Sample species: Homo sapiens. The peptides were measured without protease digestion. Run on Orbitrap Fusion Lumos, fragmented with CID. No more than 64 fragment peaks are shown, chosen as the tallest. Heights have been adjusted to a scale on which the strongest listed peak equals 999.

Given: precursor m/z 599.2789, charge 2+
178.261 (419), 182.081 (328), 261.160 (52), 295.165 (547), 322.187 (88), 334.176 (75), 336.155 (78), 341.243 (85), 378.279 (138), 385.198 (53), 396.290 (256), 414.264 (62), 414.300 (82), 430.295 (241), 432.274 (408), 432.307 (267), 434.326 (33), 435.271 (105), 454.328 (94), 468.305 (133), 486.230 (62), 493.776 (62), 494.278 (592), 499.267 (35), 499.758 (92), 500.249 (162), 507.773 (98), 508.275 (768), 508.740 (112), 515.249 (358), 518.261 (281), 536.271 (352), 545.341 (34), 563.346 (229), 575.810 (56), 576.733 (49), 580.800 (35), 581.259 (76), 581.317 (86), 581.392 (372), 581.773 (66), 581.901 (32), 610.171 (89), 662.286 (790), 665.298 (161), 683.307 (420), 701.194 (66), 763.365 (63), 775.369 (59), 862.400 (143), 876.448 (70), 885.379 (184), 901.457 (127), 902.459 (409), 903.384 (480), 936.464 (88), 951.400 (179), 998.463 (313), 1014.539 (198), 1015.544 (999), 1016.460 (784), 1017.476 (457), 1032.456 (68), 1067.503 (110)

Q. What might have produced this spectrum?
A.
1. SFTSIM(ox)GYLY: 99%

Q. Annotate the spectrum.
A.
182.081  y1
295.165  y2
334.176  internal-GYL
336.155  b3
508.275  a5
515.249  y4
518.261  b5-H2O
536.271  b5
662.286  y5
665.298  b6-H2O
683.307  b6
775.369  y6
862.400  y7
885.379  b8-H2O
903.384  b8
998.463  b9-H2O

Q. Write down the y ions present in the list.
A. y1, y2, y4, y5, y6 and y7.

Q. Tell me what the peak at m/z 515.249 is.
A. mz=515.249; ion=y4; description=the last 4 residues (GYLY), charge 1+

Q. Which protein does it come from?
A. Zinc finger protein 512 (ZNF512, Q96ME7), residues 261 to 270.

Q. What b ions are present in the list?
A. b3, b5, b6 and b8.